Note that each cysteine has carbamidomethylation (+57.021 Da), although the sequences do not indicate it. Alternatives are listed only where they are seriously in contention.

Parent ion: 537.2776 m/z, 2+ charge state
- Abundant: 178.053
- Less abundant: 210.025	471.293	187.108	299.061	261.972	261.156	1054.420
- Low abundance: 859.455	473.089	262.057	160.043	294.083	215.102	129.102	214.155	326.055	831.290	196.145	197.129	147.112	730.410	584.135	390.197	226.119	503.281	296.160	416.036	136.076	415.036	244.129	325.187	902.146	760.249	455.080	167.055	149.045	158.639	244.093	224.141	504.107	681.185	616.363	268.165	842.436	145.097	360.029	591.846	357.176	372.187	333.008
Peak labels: 147.11 (y1); 261.16 (y2); 390.20 (y3); 503.28 (y4); 616.36 (y5); 730.41 (y6); 859.46 (y7); 215.10 (b2); 129.10 (y1-H2O); 244.13 (y2-NH3); 372.19 (y3-H2O); 187.11 (a2)
Match: DVENLIENK
Chance of being right: 99%
Calculated monoisotopic mass: 1072.5401 Da; Intensity explained: 21%; Backbone bonds with an ion: 7 of 8; Protein match: Probable 3-deoxy-manno-octulosonic acid transferase (waaZ, P27241); Protein positions: 11-19; Protein's organism: Escherichia coli; Observed mass: 1072.541 Da

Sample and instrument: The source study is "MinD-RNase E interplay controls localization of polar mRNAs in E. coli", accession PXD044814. The biological source of the sample is Escherichia coli. Minicells purified and lysed; anti-GFP pull-down of MS2-GFP-bound mRNA-protein complexes; on-bead trypsin digestion, C18 stage tips; nano-UPLC (Easy-nLC1000) 240-min gradient on Q Exactive Plus, HCD; MaxQuant/Perseus analysis. Conditions of this sample: strain: chi1488 (minicell-producing); material: minicells (cell poles); extract: anti-GFP pull-down of MS2-GFP-bound RNA, on-bead tryptic digest. Digestion: trypsin. Mass spectrometer used: Q Exactive Plus. Peaks come from MaxQuant's processed lists, in which most multiply charged fragments are given as 1+.